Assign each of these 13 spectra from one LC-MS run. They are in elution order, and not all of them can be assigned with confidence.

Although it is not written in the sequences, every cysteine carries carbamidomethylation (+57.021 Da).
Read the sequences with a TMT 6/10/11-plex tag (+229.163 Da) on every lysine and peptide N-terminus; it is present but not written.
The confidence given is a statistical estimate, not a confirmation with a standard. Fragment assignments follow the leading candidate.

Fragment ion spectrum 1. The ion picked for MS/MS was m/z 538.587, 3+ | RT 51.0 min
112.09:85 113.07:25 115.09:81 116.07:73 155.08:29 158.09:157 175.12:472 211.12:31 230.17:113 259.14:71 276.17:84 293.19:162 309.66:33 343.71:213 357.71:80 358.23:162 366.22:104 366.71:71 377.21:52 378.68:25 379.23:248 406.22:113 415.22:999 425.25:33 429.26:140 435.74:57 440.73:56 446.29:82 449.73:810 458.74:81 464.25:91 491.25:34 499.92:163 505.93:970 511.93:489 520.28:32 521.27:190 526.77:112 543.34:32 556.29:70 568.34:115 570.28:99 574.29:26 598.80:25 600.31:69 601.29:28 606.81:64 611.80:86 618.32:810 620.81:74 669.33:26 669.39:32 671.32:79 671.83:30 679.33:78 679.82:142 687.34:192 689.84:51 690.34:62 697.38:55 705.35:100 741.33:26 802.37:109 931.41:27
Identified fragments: 175.12: y(1) +R, 276.17: y(2) +T, 377.21: y(3) +T, 464.25: y(4) +S, 521.27: y(5) +G, 618.32: y(6) +P, 309.66: y(6)²⁺, 358.23: b(1) +Q, 429.26: b(2) +A, 293.19: b(3)²⁺ +R, 357.71: b(4)²⁺ +E, 415.22: b(5)²⁺ +D, 158.09: y(1)-NH3, 259.14: y(2)-NH3, 600.31: y(6)-H2O, 601.29: y(6)-NH3, 687.34: y(7)-H3PO4, 802.37: y(8)-H3PO4, 931.41: y(9)-H3PO4, 568.34: b(3)-NH3, 697.38: b(4)-NH3, 406.22: b(5)-H2O²⁺, 449.73: b(6)-H3PO4²⁺, 526.77: b(8)-H3PO4²⁺, 570.28: b(9)-H3PO4²⁺, 620.81: b(10)-H3PO4²⁺, 505.93: precursor-H3PO4³⁺, 155.08: int PG, 112.09: immonium R-NH3, 230.17: whole tag
Suggested sequence: QAREDS(ph)PGSTTR
P(correct): 99%

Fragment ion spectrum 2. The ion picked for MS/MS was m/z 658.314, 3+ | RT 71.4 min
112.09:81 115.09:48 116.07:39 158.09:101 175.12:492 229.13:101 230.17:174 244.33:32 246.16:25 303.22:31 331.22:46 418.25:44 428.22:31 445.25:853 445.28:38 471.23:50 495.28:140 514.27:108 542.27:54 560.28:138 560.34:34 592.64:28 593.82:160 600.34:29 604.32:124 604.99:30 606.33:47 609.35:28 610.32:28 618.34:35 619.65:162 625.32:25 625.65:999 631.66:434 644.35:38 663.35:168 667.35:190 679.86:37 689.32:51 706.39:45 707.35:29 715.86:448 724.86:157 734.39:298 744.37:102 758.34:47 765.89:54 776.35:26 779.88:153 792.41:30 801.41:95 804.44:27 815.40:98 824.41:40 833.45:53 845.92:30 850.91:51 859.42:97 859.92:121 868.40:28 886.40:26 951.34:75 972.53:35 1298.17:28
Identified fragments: 175.12: y(1) +R, 246.16: y(2) +A, 445.25: y(5) +GAA, 560.28: y(6) +N(deam), 689.32: y(7) +E, 331.22: b(1) +T, 418.25: b(2) +S, 606.33: b(4) +TS, 663.35: b(5) +G, 734.39: b(6) +A, 833.45: b(7) +V, 495.28: b(8)²⁺ +R, 158.09: y(1)-NH3, 229.13: y(2)-NH3, 428.22: y(5)-NH3, 758.34: y(8)-H3PO4, 886.40: y(9)-H3PO4, 972.53: b(8)-NH3, 593.82: b(10)-H3PO4²⁺, 715.86: b(12)-H3PO4²⁺, 744.37: b(13)-H3PO4²⁺, 779.88: b(14)-H3PO4²⁺, 815.40: b(15)-H3PO4²⁺, 850.91: b(16)-H3PO4²⁺, 303.22: a(1), 706.39: a(6), 625.65: precursor-H3PO4³⁺, 112.09: immonium R-NH3, 230.17: whole tag
Suggested sequence: TSTSGAVRQS(ph)EN(deam)GAAAR
P(correct): 90%

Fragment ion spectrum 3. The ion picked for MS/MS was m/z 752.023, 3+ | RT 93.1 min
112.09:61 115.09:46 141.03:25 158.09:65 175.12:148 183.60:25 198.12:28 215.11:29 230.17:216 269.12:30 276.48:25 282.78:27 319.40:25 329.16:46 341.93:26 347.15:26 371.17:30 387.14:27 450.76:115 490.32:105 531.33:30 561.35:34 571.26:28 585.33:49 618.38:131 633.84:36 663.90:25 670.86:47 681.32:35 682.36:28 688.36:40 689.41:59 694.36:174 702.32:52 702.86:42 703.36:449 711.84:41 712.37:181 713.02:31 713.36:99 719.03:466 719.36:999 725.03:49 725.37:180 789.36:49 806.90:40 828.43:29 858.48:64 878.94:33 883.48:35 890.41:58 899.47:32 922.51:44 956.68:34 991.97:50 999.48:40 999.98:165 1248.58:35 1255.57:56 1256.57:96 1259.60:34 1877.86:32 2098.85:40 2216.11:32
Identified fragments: 175.12: y(1) +R, 702.32: y(10), 789.36: y(11) +S, 890.41: y(12) +T, 450.76: b(6)²⁺, 158.09: y(1)-NH3, 215.11: y(2)-NH3, 329.16: y(4)-NH3, 571.26: y(8)-NH3, 1255.57: y(17)-H3PO4, 883.48: b(6)-NH3, 719.03: precursor-H3PO4³⁺, 112.09: immonium R-NH3, 230.17: whole tag, 719.36: precursor-H3PO4³⁺+i, 1256.57: y(17)-H3PO4+i
Suggested sequence: ANESLRPGAAS(ph)TSGGGGGAGGGR selected as M+1
P(correct): 55%

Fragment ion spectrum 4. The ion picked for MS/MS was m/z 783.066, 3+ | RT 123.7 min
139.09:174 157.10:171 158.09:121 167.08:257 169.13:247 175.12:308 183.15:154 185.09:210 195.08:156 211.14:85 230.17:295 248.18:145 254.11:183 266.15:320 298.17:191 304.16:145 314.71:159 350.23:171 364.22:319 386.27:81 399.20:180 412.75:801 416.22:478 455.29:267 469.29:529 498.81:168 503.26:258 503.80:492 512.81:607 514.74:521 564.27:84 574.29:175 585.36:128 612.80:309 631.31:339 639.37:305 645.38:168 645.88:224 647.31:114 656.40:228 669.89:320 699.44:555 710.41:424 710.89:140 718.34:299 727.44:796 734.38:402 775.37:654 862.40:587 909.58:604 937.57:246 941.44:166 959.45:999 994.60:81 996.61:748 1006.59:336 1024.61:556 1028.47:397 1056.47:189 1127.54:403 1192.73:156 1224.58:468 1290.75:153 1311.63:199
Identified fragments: 175.12: y(1) +R, 416.22: y(4) +PSG, 503.26: y(5) +S, 574.29: y(6) +A, 631.31: y(7) +G, 718.34: y(8) +S, 775.37: y(9) +G, 862.40: y(10) +S, 959.45: y(11) +P, 386.27: b(1) +R, 585.36: b(4) +AGA, 656.40: b(5) +A, 727.44: b(6) +A, 364.22: b(6)²⁺, 412.75: b(7)²⁺ +P, 937.57: b(8) +L, 469.29: b(8)²⁺, 1024.61: b(9) +S, 512.81: b(9)²⁺, 158.09: y(1)-NH3, 399.20: y(4)-NH3, 941.44: y(11)-H2O, 1028.47: y(12)-H3PO4, 514.74: y(12)-H3PO4²⁺, 1127.54: y(13)-H3PO4, 564.27: y(13)-H3PO4²⁺, 1224.58: y(14)-H3PO4, 612.80: y(14)-H3PO4²⁺, 1311.63: y(15)-H3PO4, 639.37: b(5)-NH3, 710.41: b(6)-NH3, 1006.59: b(9)-H2O, 503.80: b(9)-H2O²⁺, 645.38: b(12)-H3PO4²⁺, 734.38: b(13)-NH3²⁺, 699.44: a(6), 909.58: a(8), 996.61: a(9), 157.10: int SP-CO, 167.08: int SP-H2O, 183.15: int PL-CO, 185.09: int SP, 211.14: int PL, 298.17: int PLS, 230.17: whole tag, 645.88: b(12)-H3PO4²⁺+i
Suggested sequence: RAGAAAPLSPVS(ph)PSGSGASPSGR selected as M+1
P(correct): 99%

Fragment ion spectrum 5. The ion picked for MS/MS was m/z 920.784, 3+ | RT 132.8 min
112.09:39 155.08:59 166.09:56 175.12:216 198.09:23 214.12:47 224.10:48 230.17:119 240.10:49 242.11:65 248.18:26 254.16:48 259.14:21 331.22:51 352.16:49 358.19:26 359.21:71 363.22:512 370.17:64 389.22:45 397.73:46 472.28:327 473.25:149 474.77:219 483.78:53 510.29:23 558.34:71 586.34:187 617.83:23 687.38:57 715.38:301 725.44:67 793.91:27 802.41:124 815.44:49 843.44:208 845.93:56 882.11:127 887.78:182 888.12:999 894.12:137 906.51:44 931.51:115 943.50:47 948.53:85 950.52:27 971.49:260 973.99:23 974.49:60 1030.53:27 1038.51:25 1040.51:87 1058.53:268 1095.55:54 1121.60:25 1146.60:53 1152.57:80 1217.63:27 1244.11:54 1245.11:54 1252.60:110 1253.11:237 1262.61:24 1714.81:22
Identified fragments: 175.12: y(1) +R, 472.28: y(4) +PSL, 725.44: y(6) +PR, 363.22: y(6)²⁺, 359.21: b(1) +E, 473.25: b(2) +N, 586.34: b(3) +L, 715.38: b(4) +E, 843.44: b(5) +Q, 971.49: b(6) +Q, 1058.53: b(7) +S, 397.73: y(7)-H3PO4²⁺, 948.53: y(9)-H3PO4, 474.77: y(9)-H3PO4²⁺, 510.29: y(10)-H3PO4²⁺, 617.83: y(13)-H3PO4²⁺, 802.41: y(17)-H3PO4²⁺, 845.93: y(18)-H3PO4²⁺, 973.99: y(20)-H3PO4²⁺, 1038.51: y(21)-H3PO4²⁺, 1040.51: b(7)-H2O, 1244.11: b(23)-H3PO4²⁺, 331.22: a(1), 558.34: a(3), 687.38: a(4), 815.44: a(5), 943.50: a(6), 1030.53: a(7), 887.78: precursor-H3PO4³⁺, 155.08: int PG, 224.10: int SPG-H2O, 242.11: int SPG, 254.16: int PR, 370.17: int QSPG, 112.09: immonium R-NH3, 230.17: whole tag, 888.12: precursor-H3PO4³⁺+i, 974.49: y(20)-H3PO4²⁺+i
Suggested sequence: ENLEQQSPGSQAGSAPGS(ph)PRPSLR selected as M+1
P(correct): 99%

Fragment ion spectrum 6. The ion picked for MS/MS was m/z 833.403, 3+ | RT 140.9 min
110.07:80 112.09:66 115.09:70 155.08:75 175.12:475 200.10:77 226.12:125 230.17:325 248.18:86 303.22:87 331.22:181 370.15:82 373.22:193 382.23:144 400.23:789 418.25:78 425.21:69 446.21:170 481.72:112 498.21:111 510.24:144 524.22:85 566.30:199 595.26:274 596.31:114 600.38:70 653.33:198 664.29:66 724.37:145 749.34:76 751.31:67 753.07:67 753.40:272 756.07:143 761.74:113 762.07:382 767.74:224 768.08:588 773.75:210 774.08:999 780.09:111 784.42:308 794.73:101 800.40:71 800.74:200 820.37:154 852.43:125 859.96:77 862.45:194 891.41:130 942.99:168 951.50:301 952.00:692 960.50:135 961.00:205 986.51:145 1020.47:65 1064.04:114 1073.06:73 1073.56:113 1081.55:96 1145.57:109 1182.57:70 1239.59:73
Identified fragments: 175.12: y(1) +R, 400.23: y(3) +PQ, 664.29: y(5) +PS(ph), 331.22: b(1) +T, 498.21: b(2) +S(ph), 595.26: b(3) +P, 566.30: y(5)-H3PO4, 862.45: y(8)-H3PO4, 951.50: y(19)-H3PO4²⁺, 820.37: b(6)-H2O, 1020.47: b(8)-NH3, 303.22: a(1), 800.40: precursor-H3PO4³⁺, 112.09: immonium R-NH3, 230.17: whole tag, 800.74: precursor-H3PO4³⁺+i, 952.00: y(19)-H3PO4²⁺+i
Suggested sequence: TS(ph)PSGVQASIGSRPQAPS(ph)PQR selected as M+1
P(correct): 45%
Other contenders: TSPS(ph)GVQASIGSRPQAPS(ph)PQR selected as M+1 5%

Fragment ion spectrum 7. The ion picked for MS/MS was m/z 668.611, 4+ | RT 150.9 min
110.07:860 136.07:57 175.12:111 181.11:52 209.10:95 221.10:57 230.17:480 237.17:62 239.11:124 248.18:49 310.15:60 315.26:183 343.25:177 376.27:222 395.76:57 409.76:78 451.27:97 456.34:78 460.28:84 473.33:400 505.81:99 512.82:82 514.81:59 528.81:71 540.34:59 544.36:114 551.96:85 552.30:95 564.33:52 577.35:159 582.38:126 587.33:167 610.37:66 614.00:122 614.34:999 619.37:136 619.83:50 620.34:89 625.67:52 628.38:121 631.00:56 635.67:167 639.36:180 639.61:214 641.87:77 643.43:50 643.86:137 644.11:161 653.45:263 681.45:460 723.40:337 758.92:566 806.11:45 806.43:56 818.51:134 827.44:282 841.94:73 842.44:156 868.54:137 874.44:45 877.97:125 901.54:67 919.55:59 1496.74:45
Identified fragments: 376.27: y(1) +K, 473.33: y(2) +P, 237.17: y(2)²⁺, 544.36: y(3) +A, 643.43: y(4) +V, 868.54: y(7) +PGA, 512.82: y(8)²⁺ +R, 577.35: y(9)²⁺ +E, 641.87: y(10)²⁺ +E, 723.40: y(11)²⁺ +Y, 758.92: y(12)²⁺ +A, 827.44: y(13)²⁺ +H, 551.96: y(13)³⁺, 877.97: y(14)²⁺ +T, 343.25: b(1) +L, 456.34: b(2) +I, 582.38: b(4)-H3PO4, 681.45: b(5)-H3PO4, 818.51: b(6)-H3PO4, 409.76: b(6)-H3PO4²⁺, 919.55: b(7)-H3PO4, 460.28: b(7)-H3PO4²⁺, 528.81: b(8)-H3PO4²⁺, 564.33: b(9)-H3PO4²⁺, 315.26: a(1), 643.86: precursor-H3PO4⁴⁺, 181.11: int HA-CO, 209.10: int HA, 221.10: int HT-H2O, 239.11: int HT, 310.15: int THA, 110.07: immonium H, 136.07: immonium Y, 230.17: whole tag, 552.30: y(13)³⁺+i, 644.11: precursor-H3PO4⁴⁺+i
Suggested sequence: LIGS(ph)VHTHAYEERPGAVAPK selected as M+1
P(correct): 99%

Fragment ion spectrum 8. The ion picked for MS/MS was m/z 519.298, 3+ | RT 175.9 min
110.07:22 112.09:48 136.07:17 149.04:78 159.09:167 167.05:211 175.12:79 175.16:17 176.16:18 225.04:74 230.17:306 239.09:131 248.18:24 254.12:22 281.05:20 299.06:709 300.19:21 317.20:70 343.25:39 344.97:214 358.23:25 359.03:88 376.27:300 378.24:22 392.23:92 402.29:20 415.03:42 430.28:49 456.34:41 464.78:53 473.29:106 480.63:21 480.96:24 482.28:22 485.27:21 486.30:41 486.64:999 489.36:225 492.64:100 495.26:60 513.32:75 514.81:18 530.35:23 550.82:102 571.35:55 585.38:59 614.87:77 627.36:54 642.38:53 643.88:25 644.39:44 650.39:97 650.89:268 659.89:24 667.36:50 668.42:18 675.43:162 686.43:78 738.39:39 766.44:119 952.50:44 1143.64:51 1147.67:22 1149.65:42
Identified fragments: 175.12: y(1) +R, 482.28: y(4) +GLH, 667.36: y(6) +GQ, 738.39: y(7) +A, 343.25: b(1) +L, 456.34: b(2) +L, 585.38: b(3) +E, 686.43: b(4) +T, 668.42: b(4)-H2O, 110.07: immonium H, 112.09: immonium R-NH3, 230.17: whole tag
Suggested sequence: LLETMAGQGLHR selected as M+1
P(correct): 80%

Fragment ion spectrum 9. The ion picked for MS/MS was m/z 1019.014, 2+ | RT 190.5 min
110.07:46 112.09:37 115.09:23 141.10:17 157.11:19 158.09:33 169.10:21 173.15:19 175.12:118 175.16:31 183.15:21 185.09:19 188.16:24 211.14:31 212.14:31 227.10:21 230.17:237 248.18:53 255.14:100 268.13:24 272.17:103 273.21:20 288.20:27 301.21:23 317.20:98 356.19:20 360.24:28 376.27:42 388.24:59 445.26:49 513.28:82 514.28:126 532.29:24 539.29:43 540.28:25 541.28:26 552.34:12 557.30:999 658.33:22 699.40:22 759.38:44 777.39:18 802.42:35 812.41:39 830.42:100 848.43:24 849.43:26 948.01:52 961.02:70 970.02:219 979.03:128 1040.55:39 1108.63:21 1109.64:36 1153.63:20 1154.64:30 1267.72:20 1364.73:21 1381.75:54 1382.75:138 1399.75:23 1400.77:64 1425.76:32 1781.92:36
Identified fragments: 175.12: y(1) +R, 272.17: y(2) +P, 557.30: y(5) +PST, 1108.63: y(10), 317.20: b(1) +S, 388.24: b(2) +A, 445.26: b(3) +G, 532.29: b(4) +S, 157.11: y(1)-H2O, 158.09: y(1)-NH3, 255.14: y(2)-NH3, 356.19: y(3)-NH3, 539.29: y(5)-H2O, 540.28: y(5)-NH3, 514.28: b(4)-H2O, 658.33: b(6)-H3PO4, 759.38: b(7)-H3PO4, 830.42: b(8)-H3PO4, 1040.55: b(10)-H3PO4, 1153.63: b(11)-H3PO4, 1381.75: b(13)-H3PO4, 360.24: a(2), 141.10: int AP-CO, 169.10: int AP, 183.15: int PL-CO, 185.09: int PS, 211.14: int PL, 552.34: int PLLID, 112.09: immonium R-NH3, 230.17: whole tag, 541.28: y(5)-NH3+i, 1109.64: y(10)+i, 1154.64: b(11)-H3PO4+i, 1382.75: b(13)-H3PO4+i
Suggested sequence: SAGSGS(ph)TAPLLIDPSTPR selected as M+1
P(correct): 50%
Other contenders: SAGSGST(ph)APLLIDPSTPR selected as M+1 45%; SAGS(ph)GSTAPLLIDPSTPR selected as M+1 5%

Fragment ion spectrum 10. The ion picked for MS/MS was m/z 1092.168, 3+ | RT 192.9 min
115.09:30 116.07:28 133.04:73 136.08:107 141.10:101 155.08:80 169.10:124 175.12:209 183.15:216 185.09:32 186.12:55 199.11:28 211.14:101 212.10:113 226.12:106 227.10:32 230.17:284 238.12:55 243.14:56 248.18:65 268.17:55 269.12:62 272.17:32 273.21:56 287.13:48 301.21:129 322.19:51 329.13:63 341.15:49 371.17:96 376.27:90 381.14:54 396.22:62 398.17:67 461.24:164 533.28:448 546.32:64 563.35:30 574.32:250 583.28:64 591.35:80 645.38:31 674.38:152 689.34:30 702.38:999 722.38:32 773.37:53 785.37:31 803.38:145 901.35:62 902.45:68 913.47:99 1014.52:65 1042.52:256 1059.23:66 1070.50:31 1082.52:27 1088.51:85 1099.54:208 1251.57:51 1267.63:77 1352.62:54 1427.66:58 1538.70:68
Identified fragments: 175.12: y(1) +R, 322.19: y(2) +F, 533.28: y(4) +PN, 901.35: y(8), 301.21: b(1) +A, 461.24: b(2) +C, 574.32: b(3) +L, 702.38: b(4) +Q, 913.47: b(6) +PN, 1042.52: b(7) +E, 1099.54: b(8) +G, 1267.63: b(10) +PA, 1427.66: b(11) +C, 689.34: y(6)-H3PO4, 803.38: y(8)-H3PO4, 902.45: y(9)-H3PO4, 1088.51: y(11)-H3PO4, 1251.57: y(12)-H3PO4, 1352.62: y(13)-H3PO4, 273.21: a(1), 546.32: a(3), 674.38: a(4), 1014.52: a(7), 141.10: int PA-CO, 155.08: int GP, 169.10: int PA, 183.15: int PI-CO, 211.14: int PI, 212.10: int PN, 226.12: int QP, 268.17: int PIG, 269.12: int GQT-H2O, 287.13: int GQT, 329.13: int PAC, 341.15: int PNE, 371.17: int CPI, 396.22: int PIGQ, 398.17: int PNEG, 133.04: immonium C(cam), 136.08: immonium Y, 230.17: whole tag
Suggested sequence: ACLQPNEGPACPIGQTYGEVGGSS(ph)PNFR selected as M+2
P(correct): 85%
Other contenders: ACLQPNEGPACPIGQTYGEVGGS(ph)SPNFR selected as M+2 15%

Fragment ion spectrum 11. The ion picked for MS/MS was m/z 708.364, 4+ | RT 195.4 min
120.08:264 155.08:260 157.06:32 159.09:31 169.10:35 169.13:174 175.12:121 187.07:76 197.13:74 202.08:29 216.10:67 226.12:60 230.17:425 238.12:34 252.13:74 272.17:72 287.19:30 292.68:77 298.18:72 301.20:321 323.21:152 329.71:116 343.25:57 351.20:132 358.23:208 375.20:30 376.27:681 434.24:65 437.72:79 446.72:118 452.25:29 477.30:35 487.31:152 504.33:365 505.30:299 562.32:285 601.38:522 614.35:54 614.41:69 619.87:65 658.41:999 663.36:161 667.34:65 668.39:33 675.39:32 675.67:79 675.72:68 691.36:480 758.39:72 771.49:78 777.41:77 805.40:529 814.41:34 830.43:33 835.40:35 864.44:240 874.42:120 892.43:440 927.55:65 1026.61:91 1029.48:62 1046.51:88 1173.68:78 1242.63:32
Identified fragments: 376.27: y(1) +K, 504.33: y(2) +Q, 601.38: y(3) +P, 301.20: y(3)²⁺, 658.41: y(4) +G, 329.71: y(4)²⁺, 771.49: y(5) +I, 287.19: b(1) +G, 358.23: b(2) +A, 505.30: b(3) +F, 562.32: b(4) +G, 691.36: b(5) +E, 805.40: b(6) +N, 892.43: b(7) +S, 1046.51: b(9) +PG, 1242.63: b(11) +PV, 487.31: y(2)-NH3, 292.68: y(3)-NH3²⁺, 927.55: y(7)-H3PO4, 1026.61: y(8)-H3PO4, 1173.68: y(9)-H3PO4, 874.42: b(7)-H2O, 1029.48: b(9)-NH3, 477.30: a(3), 663.36: a(5), 777.41: a(6), 864.44: a(7), 155.08: int PG, 169.13: int PV-CO, 187.07: int GE, 197.13: int PV, 202.08: int NS, 216.10: int SQ, 226.12: int PQ, 252.13: int PGP, 298.18: int PVT, 351.20: int PGPV, 375.20: int QFV, 452.25: int PGPVT, 120.08: immonium F, 230.17: whole tag
Suggested sequence: GAFGENSPGPVTSQFVS(ph)SIGPQK selected as M+1
P(correct): 65%
Other contenders: GAFGENSPGPVTSQFVSS(ph)IGPQK selected as M+1 30%

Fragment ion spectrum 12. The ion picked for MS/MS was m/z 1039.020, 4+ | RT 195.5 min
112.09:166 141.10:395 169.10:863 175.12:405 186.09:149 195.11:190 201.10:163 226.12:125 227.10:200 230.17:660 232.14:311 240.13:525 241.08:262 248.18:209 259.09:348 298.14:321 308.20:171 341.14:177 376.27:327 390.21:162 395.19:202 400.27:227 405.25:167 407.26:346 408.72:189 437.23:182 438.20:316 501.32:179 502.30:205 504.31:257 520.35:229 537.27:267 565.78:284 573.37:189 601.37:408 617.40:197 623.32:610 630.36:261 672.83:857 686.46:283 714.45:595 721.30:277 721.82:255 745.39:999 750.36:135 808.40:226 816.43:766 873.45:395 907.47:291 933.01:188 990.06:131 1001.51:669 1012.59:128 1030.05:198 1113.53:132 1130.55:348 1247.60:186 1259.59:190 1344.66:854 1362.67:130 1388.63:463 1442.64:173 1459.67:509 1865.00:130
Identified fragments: 175.12: y(1) +R, 232.14: y(2) +G, 721.30: y(7), 1442.64: y(15), 721.82: y(15)²⁺, 400.27: b(2) +GI, 501.32: b(3) +T, 630.36: b(4) +E, 745.39: b(5) +D, 816.43: b(6) +A, 873.45: b(7) +G, 1001.51: b(8) +Q, 1130.55: b(9) +E, 1259.59: b(10) +E, 1388.63: b(11) +E, 1459.67: b(12) +A, 623.32: y(7)-H3PO4, 808.40: y(10)-H3PO4, 907.47: y(11)-H3PO4, 1247.60: y(14)-H3PO4, 1344.66: y(15)-H3PO4, 672.83: y(15)-H3PO4²⁺, 1113.53: b(9)-NH3, 141.10: int AP-CO, 169.10: int AP, 186.09: int GQ, 195.11: int PP, 226.12: int PQ, 227.10: int EP, 240.13: int APA, 241.08: int EE-H2O, 259.09: int EE, 298.14: int EAP, 308.20: int PPL, 341.14: int PQD, 395.19: int PAEP, 405.25: int PPPL, 407.26: int PPLV, 438.20: int PPQD, 502.30: int PPPPL, 504.31: int PPPLV, 520.35: int PPLVL, 537.27: int PPQDV, 601.37: int PPPPLV, 617.40: int PPPLVL, 112.09: immonium R-NH3, 230.17: whole tag
Suggested sequence: GITEDAGQEEEAPAAPAEPPPPLVLPPQDVGGAPGPGT(ph)GR selected as M+2
P(correct): 90%

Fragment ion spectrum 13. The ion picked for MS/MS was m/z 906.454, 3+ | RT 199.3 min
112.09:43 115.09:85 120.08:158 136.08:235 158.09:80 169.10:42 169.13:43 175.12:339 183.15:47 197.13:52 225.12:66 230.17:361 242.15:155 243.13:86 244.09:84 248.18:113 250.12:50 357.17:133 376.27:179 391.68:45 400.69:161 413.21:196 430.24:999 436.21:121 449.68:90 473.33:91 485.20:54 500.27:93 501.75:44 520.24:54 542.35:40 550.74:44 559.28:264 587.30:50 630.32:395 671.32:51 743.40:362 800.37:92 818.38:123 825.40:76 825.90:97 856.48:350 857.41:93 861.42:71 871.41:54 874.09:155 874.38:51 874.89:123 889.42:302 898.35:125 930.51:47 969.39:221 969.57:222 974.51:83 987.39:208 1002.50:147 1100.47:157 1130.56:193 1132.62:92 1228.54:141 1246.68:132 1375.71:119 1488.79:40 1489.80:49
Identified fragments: 175.12: y(1) +R, 430.24: y(4) +PSA, 559.28: y(5) +E, 630.32: y(6) +A, 743.40: y(7) +L, 856.48: y(8) +L, 969.57: y(9) +L, 1132.62: y(10) +Y, 1246.68: y(11) +N, 1375.71: y(12) +E, 1488.79: y(13) +L, 987.39: b(9), 1100.47: b(10) +L, 1228.54: b(11) +Q, 158.09: y(1)-NH3, 413.21: y(4)-NH3, 500.27: b(4)-H3PO4, 587.30: b(5)-H3PO4, 818.38: b(8)-H3PO4, 898.35: b(8)-H2O, 889.42: b(9)-H3PO4, 969.39: b(9)-H2O, 1002.50: b(10)-H3PO4, 1130.56: b(11)-H3PO4, 225.12: int LE-H2O, 242.15: int LQ, 243.13: int LE, 244.09: int EN, 357.17: int LEN, 520.24: int LENY, 112.09: immonium R-NH3, 136.08: immonium Y, 230.17: whole tag, 1489.80: y(13)+i
Suggested sequence: S(ph)GGSSSGSALQLENYLLLAEPSAR selected as M+1
P(correct): 35%
Other contenders: SGGS(ph)SSGSALQLENYLLLAEPSAR selected as M+1 30%; SGGSS(ph)SGSALQLENYLLLAEPSAR selected as M+1 20%; SGGSSS(ph)GSALQLENYLLLAEPSAR selected as M+1 15%

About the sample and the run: Species: Chlamydomonas reinhardtii. The study asks how the kinase CDKL5 (LF5) is activated by LF2 and how its loss changes cilia in Chlamydomonas. Purified flagella from wild type and lf5 mutant cells, along with CDKL5 mutant and rescued strains, were compared by TMT-labelled proteomics and phosphoproteomics. Each run holds a TMT mix of several strains. Flagella proteins separated by SDS-PAGE, in-gel trypsin digestion, TMT 6-plex labelling, high-pH reversed-phase fractionation (8 fractions) or Fe-NTA phosphopeptide enrichment; nanoLC C18 on Q Exactive Plus or Orbitrap Fusion. Experimental condition: method: TMT 6-plex, Q Exactive Plus. Cleaved with trypsin. Fragmentation type: HCD.